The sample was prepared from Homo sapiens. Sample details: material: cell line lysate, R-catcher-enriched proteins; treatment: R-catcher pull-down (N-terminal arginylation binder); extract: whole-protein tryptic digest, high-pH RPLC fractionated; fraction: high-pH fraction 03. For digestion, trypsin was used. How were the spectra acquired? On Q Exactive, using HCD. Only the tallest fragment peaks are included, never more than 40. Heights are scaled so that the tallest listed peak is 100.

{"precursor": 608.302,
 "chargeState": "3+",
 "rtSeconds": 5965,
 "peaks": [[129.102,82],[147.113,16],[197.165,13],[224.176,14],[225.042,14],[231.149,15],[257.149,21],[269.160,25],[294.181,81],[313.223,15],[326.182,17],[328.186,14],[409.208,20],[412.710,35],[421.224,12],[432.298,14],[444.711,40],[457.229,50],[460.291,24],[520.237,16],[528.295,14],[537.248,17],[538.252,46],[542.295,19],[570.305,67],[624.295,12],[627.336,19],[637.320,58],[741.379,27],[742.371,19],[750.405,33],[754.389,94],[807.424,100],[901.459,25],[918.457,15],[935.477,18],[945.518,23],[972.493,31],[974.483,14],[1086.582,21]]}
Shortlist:
1) LE[+14.0157]AELGNM[+15.9949]QGLVEDFK - 0.90
Formula: C79H127N19O28S
Monoisotopic mass: 1821.8819 Da
Share of listed intensity explained: 51%
Bonds covered: 13 of 15
Species: Homo sapiens
Neutral mass: 1821.884 Da
Residues the ladder does not order: L1-E2, L5-G6
Explained peaks:
129.102 → y1-H2O
147.113 → y1
257.149 → b2
294.181 → y2
328.186 → b3
409.208 → y3
457.229 → b4
520.237 → y4-H2O
538.252 → y4
627.336 → b6
637.320 → y5
741.379 → b7
750.405 → y6
807.424 → y7
918.457 → y8-NH3
935.477 → y8